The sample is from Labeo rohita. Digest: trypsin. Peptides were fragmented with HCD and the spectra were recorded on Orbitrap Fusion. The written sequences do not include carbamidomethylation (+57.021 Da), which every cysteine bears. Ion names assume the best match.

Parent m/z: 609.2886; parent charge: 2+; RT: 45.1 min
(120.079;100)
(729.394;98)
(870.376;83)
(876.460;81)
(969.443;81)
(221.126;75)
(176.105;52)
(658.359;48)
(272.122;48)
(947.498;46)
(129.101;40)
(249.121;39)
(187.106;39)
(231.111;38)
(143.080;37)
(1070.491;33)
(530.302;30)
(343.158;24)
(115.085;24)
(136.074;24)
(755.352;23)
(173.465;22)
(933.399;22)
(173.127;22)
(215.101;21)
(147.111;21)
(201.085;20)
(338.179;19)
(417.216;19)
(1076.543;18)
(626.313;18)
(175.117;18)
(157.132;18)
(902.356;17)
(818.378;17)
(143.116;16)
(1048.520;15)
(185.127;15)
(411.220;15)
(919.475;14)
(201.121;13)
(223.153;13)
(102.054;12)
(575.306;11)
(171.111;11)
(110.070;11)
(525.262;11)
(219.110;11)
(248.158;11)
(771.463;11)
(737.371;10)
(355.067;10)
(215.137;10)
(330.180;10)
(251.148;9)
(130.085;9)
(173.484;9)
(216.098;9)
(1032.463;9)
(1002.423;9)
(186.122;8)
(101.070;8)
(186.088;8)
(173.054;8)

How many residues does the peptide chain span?
Residues: 10.

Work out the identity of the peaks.
147.111: y_1+ +K
248.158: y_2+ +T
411.220: y_3+ +Y
525.262: y_4+ +N
626.313: y_5+ +T
755.352: y_6+ +E
870.376: y_7+ +D
969.443: y_8+ +V
1070.491: y_9+ +T
249.121: b_2+ +FT
129.101: y_1-H2O+
130.085: y_1-NH3+
231.111: b_2-H2O+
330.180: b_3-H2O+
221.126: a_2+
102.054: imm(E)
120.079: imm(F)
136.074: imm(Y)

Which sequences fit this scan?
1. FTVDETNYTK: firm
Another precursor seems to contribute: AAEAFAQLNQR [z=2] - b_2+ 143.080, y_1+ 175.117, b_3+ 272.122, b_4+ 343.158, y_3+ 417.216, y_4+ 530.302, y_5+ 658.359, y_6+ 729.394, y_7+ 876.460, y_8+ 947.498, y_9+ 1076.543